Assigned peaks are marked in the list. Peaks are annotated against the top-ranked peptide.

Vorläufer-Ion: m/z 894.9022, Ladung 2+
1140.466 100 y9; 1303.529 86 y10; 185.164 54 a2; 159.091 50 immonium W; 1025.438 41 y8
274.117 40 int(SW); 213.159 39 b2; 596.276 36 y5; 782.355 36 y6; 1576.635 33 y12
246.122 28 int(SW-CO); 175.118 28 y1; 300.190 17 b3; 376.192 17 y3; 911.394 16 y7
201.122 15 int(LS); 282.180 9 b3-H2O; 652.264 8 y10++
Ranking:
- VLSWYDNEWGYSNR [confident, 99%]
PTMs: none
Chemical formula: C82H109N21O25
Monoisotopic mass: 1787.7903 Da
Error: -0.3 ppm
Matched intensity: 100%
Bond coverage: 10 of 13
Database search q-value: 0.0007
Neutral mass: 1787.790 Da
Residues whose order the peaks leave open: V1-L2, G10-Y11, S12-N13

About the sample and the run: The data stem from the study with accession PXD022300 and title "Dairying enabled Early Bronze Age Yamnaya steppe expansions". Conditions of this sample: organism: Homo sapiens; material: dental calculus (ancient). Cleavage enzyme: trypsin. Data were collected on Q Exactive HF.